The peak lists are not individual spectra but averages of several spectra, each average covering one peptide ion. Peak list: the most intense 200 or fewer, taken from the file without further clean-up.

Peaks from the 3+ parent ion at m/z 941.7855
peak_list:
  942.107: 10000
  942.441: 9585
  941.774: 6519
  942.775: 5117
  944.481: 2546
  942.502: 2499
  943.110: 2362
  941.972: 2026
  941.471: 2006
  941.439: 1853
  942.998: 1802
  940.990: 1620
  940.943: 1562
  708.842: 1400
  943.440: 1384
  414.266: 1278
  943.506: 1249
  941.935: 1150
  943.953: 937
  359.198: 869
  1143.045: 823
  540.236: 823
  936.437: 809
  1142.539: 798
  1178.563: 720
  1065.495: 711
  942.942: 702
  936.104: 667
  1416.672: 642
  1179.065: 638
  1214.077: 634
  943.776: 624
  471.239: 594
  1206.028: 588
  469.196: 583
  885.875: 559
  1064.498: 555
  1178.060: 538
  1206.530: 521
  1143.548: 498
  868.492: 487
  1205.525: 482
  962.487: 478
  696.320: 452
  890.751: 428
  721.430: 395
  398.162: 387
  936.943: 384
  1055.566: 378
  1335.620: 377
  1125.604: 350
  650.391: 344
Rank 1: GPN[Deamidated]GAAAGVGAQHSQC[Carbamidomethyl]YAAWFAHVPGLK, high
Elemental formula: C126H183N37O36S; Calculated mass: 2822.3347 Da; Share of listed intensity explained: 58%
Identified fragments: 398.16 -> b5; 414.27 -> y4; 469.20 -> b6; 540.24 -> b7; 650.39 -> y6; 696.32 -> b9; 721.43 -> y7; 868.49 -> y8; 936.10 -> p-NH3^3; 936.44 -> p-NH3^3 13C; 941.77 -> p^3; 942.11 -> p^3 13C; 942.44 -> p^3 13C2; 942.78 -> p^3 13C3; 1064.50 -> y19^2; 1125.60 -> y10; 1142.54 -> y21^2; 1143.05 -> y21^2 13C; 1143.55 -> y21^2 13C2; 1178.06 -> y22^2; 1178.56 -> y22^2 13C; 1179.07 -> y22^2 13C2; 1205.53 -> b24^2; 1206.03 -> b24^2 13C; 1206.53 -> b24^2 13C2

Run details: Sample: Zea mays. Spectra were acquired by CID fragmentation.